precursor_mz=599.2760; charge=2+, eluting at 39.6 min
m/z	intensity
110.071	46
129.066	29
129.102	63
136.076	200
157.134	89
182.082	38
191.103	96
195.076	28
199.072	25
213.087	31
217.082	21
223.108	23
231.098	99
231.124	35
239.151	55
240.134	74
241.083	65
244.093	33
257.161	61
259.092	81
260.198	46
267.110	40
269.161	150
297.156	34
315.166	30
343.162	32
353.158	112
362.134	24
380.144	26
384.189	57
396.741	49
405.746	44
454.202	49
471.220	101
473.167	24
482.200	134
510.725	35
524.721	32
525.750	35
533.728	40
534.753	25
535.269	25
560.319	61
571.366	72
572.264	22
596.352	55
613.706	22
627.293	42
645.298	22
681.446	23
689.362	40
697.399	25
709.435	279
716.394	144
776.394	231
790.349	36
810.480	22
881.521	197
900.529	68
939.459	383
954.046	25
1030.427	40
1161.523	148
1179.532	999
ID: EEYSEYKHI
Probability: 0.99
PTMs: none
Chemical formula: C54H76N12O19
Error: +2.1 ppm
Share of listed intensity explained: 29%
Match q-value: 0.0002
From protein: Protein FAM13A (FAM13A, O94988)
Residues: 994-1002
Measured neutral mass: 1196.537 Da
Order not shown by the fragments: Y6-K7
Ions assigned: {"269.161": "y_2", "560.319": "y_4", "689.362": "y_5", "776.394": "y_6", "939.459": "y_7", "534.753": "y_8(2+)", "259.092": "b_2", "533.728": "b_8(2+)", "525.750": "y_8-H2O(2+)", "241.083": "b_2-H2O", "524.721": "b_8-H2O(2+)", "231.098": "a_2", "362.134": "internal EYS-H2O", "380.144": "internal EYS", "110.071": "immonium H", "136.076": "immonium Y"}

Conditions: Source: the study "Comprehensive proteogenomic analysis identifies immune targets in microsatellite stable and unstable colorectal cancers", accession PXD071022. The specimen is from Homo sapiens. Sample details: material: primary tumor tissue (large intestine); clinical group: mucinous adenocarcinoma; extract: HLA class I peptides (W6/32 immunoprecipitation). The peptides went into the measurement without being digested by a protease. Spectra were acquired on Orbitrap Ascend.